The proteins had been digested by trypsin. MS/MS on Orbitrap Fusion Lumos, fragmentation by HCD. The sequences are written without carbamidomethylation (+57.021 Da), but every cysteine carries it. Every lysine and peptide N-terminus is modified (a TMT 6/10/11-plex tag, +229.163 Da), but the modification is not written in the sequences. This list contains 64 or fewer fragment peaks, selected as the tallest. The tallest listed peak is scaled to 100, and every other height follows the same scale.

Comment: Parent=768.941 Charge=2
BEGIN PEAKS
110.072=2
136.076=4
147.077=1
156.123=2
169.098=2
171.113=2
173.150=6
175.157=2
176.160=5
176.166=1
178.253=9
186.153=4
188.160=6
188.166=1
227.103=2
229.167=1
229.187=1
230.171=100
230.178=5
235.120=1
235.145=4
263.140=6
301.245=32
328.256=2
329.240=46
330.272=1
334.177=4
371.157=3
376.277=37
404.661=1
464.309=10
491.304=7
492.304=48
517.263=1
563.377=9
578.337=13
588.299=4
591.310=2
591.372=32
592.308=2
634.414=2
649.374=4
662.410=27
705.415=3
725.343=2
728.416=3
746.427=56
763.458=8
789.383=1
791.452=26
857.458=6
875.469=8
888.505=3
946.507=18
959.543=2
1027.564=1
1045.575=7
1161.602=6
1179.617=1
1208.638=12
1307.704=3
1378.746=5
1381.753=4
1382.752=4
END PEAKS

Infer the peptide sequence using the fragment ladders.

For the precursor at m/z 768.941 in charge state 2+, the neutral mass is 1535.867 Da.

Start at 19.018 (water plus a proton) and follow the y series from the C-terminus:
y1 376.277: +357.259 = K(+229.16)
y2 491.304: +115.027 = a gap consistent with D
y3 578.337: +87.033 = S
y4 649.374: +71.037 = A
y5 746.427: +97.053 = P
y6 875.469: +129.042 = E
y7 946.507: +71.038 = A
y8 1045.575: +99.068 = V
y9 1208.638: +163.063 = Y
Remainder from the last y ion to MH+: 328.24 = V with the terminal +229.16

Stepping through the b ions from the N-terminus, beginning from a proton (1.007):
b1 329.240: +328.233 = V with the terminal +229.16
b2 492.304: +163.064 = Y
b3 591.372: +99.068 = V
b4 662.410: +71.038 = A
b5 791.452: +129.042 = E
b6 888.505: +97.053 = P
b7 959.543: +71.038 = A
b9 1161.602: +202.059 = a gap that may be A + M, or D + S (this step gives no order)
Delta mass, final b ion to full peptide (MH+ minus water): 357.26 = K(+229.16)

These steps get as far as VYVAEPAS(115.027 Da)K, leaving the gaps open.

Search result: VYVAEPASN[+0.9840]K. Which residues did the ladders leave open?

115.027 = N[+0.9840] (calculated 115.027)
Total: 1535.860 Da calculated, 1535.867 Da from the precursor.

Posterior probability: 99%
Fragment ions: Imm-Y (136.08), int(PA) (169.10), int(VA) (171.11), int(EP) (227.10), intact tag (230.17), int(YV-CO) (235.15), int(YV) (263.14), a(1) (301.25), b(1) (329.24), int(YVA) (334.18), int(PASN[+0.9840]) (371.16), y(1) (376.28), a(2) (464.31), y(2) (491.30), b(2) (492.30), a(3) (563.38), y(3) (578.34), b(3) (591.37), a(4) (634.41), y(4) (649.37), b(4) (662.41), y(5)-H2O (728.42), y(5) (746.43), a(5) (763.46), b(5) (791.45), y(6)-H2O (857.46), y(6) (875.47), b(6) (888.51), y(7) (946.51), b(7) (959.54), y(8)-H2O (1027.56), y(8) (1045.58), b(9) (1161.60), y(9) (1208.64)